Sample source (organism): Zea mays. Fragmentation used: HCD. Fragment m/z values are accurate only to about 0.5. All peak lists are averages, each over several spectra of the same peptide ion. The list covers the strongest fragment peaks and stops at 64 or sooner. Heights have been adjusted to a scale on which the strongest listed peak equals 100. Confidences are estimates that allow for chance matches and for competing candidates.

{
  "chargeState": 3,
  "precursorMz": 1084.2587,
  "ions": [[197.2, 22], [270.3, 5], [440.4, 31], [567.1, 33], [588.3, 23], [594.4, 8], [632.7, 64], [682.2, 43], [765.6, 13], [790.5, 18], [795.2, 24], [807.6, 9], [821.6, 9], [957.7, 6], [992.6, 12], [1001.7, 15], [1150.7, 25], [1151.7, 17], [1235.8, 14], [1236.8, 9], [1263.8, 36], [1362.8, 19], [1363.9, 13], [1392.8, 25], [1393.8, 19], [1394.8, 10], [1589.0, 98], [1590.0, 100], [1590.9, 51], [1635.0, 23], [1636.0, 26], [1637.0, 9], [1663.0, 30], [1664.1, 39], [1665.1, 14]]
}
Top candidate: RLAVVPQGGNTGLVGGSVPVFDEVIVGLAGMNK
Confidence in the match: strong
Monoisotopic mass: 3249.7544 Da; Order not shown by the fragments: R1-L2, A3-V4, V5-G8, G9-N10, T11-G12, G15-V18, P19-V20, F21-E23, V24-K33
Annotated peaks:
b2	270.3
b4	440.4
b12-H2O++	567.1
b13++	632.7
b14++	682.2
y15++	795.2
b8	821.6
b10	992.6
y10	1001.7
b12	1150.7
b12 isotope	1151.7
b13	1263.8
b14	1362.8
b14 isotope	1363.9
y13	1392.8
y13 isotope	1393.8
y15	1589.0
y15 isotope	1590.0
a18	1635.0
b18	1663.0